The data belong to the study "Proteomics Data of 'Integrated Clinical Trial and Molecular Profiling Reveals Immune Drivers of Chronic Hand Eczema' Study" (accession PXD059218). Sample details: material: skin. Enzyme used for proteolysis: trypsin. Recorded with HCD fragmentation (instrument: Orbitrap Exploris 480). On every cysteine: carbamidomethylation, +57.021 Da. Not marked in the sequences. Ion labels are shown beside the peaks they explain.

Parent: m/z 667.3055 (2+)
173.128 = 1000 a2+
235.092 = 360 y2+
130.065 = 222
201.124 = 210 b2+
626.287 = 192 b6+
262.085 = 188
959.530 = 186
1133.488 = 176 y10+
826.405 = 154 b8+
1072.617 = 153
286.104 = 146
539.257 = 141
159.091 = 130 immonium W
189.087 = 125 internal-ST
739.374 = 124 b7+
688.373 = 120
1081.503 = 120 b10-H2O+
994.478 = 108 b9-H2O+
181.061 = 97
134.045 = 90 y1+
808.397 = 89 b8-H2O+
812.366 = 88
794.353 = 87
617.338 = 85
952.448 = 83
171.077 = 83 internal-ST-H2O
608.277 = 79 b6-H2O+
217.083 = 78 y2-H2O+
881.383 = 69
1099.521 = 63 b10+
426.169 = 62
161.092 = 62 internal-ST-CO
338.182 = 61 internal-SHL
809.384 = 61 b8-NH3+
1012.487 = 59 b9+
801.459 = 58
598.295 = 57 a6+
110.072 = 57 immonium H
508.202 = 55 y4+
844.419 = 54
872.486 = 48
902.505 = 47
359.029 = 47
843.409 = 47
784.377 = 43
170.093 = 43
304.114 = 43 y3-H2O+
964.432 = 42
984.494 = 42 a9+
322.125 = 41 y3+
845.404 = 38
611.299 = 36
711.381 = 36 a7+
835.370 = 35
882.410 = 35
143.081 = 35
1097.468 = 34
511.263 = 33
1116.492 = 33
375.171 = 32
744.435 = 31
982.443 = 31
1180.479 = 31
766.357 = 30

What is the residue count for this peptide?
Its length is 12 residues.

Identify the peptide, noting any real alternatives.
SISNSHLSWSTD
Estimated probability: 98%